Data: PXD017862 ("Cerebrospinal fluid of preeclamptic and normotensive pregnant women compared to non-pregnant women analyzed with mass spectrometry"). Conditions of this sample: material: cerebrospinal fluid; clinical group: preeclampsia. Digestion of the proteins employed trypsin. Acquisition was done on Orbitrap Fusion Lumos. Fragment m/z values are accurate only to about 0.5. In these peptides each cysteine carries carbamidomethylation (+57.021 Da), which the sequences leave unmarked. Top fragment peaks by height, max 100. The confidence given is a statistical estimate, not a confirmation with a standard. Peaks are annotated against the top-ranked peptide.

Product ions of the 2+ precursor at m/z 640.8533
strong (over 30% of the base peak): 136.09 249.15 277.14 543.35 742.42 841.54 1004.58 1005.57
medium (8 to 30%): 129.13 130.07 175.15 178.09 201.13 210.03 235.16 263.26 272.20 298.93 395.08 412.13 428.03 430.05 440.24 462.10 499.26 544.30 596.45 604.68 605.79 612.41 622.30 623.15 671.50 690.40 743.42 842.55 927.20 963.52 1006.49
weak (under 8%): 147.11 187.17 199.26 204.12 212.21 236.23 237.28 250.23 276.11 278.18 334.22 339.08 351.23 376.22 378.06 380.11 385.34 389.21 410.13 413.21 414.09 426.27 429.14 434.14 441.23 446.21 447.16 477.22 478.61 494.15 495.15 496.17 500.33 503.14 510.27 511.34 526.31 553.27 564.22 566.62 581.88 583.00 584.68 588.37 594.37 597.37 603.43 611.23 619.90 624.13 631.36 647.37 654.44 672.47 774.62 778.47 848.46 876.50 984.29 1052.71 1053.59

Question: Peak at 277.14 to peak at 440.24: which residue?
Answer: A gap of 163.10 fits tyrosine (Y), residue mass 163.06.

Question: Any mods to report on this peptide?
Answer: No, none.

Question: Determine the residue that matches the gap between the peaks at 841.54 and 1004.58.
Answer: The two peaks differ by 163.04; this matches tyrosine (Y), residue mass 163.06.

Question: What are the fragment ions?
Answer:
| m/z | ion |
|---|---|
| 175.15 | y1 |
| 249.15 | a2 |
| 272.20 | y5^2+ |
| 277.14 | b2 |
| 440.24 | b3 |
| 441.23 | b3 M+1 |
| 446.21 | y4 |
| 526.31 | y5-NH3 |
| 543.35 | y5 |
| 544.30 | y5 M+1 |
| 654.44 | y6-NH3 |
| 671.50 | y6 |
| 672.47 | y6 M+1 |
| 742.42 | y7 |
| 743.42 | y7 M+1 |
| 841.54 | y8 |
| 842.55 | y8 M+1 |
| 1004.58 | y9 |
| 1005.57 | y9 M+1 |

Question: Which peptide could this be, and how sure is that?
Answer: YIYVAQPALSR, 0.99

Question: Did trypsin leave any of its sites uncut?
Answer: No, none.

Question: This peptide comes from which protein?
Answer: Follistatin-related protein 4 (FSTL4, Q6MZW2), residues 513 to 523.